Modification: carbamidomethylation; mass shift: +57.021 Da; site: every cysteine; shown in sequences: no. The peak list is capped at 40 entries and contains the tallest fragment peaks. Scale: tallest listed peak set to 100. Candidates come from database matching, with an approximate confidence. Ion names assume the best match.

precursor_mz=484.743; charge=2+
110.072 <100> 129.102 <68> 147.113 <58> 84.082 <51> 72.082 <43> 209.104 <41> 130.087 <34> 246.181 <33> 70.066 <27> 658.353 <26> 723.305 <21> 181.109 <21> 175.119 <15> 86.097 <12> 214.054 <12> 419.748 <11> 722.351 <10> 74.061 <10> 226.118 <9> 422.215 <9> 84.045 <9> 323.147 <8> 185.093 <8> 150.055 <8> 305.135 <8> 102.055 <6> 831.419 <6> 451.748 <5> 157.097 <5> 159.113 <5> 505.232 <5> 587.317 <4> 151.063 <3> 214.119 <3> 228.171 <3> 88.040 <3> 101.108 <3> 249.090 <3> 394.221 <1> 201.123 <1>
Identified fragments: 147.113 (y1 +K), 246.181 (y2 +V), 831.419 (y8), 209.104 (b2 +HA), 323.147 (b3 +N), 422.215 (b4 +V), 723.305 (b7 +EGD), 129.102 (y1-H2O), 130.087 (y1-NH3), 228.171 (y2-H2O), 305.135 (b3-H2O), 181.109 (a2), 394.221 (a4), 214.119 (int. NV), 72.082 (immonium V), 84.045 (immonium E-H2O), 84.082 (immonium K-NH3), 88.040 (immonium D), 101.108 (immonium K), 102.055 (immonium E), 110.072 (immonium H)
Assignment: HANVEGDVK, probability 99%
Modified residues: none
Elemental formula: C40H65N13O15
Explained intensity: 75%
Bond coverage: 6 of 8
Source protein: ER membrane protein complex subunit 1 (LMXM_33_4130, E9B5K8)
Position in protein: 582-590
Taxon: Leishmania mexicana
Precursor neutral mass: 967.471 Da

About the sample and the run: The sample analysed here came from Leishmania mexicana MHOM/GT/2001/U1103. Conditions of this sample: run type: fraction series; time: promastigote stage; material: deflagellated cell bodies; extract: detergent-soluble (1% octylglucoside supernatant); fraction: gel slice 3. Proteins were digested with trypsin. Source instrument: Q Exactive.